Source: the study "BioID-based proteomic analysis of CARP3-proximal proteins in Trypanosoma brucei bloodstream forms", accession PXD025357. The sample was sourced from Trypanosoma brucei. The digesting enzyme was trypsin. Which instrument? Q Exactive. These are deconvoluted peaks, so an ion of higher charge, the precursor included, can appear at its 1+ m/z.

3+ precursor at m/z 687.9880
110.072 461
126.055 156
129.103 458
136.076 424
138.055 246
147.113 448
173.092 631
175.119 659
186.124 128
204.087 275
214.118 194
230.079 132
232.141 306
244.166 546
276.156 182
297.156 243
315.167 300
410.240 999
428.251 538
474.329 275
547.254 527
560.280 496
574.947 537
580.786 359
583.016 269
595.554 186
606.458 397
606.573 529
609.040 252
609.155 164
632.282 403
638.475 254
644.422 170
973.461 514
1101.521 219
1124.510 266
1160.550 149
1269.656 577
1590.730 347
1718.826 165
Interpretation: DNNKDITHNC(cam)DDGIKFR - 0.90
Molecular formula: C84H132N28O31S | Monoisotopic mass: 2060.9334 Da | Precursor error: +4.2 ppm | Share of listed intensity explained: 14% | Cleavages seen: 5 of 16 | Protein: 65 kDa invariant surface glycoprotein (10C8.460, Q587F0) | Residues: 172-188 | Precursor neutral mass: 2060.942 Da | Order not fixed by the main ion series: D1-N2, D5-H8, N9-F16
Matched peaks: 110.072 [immonium H]; 175.119 [y_1]; 230.079 [b_2]; 1124.510 [y_9]; 1590.730 [y_13]; 1718.826 [y_14]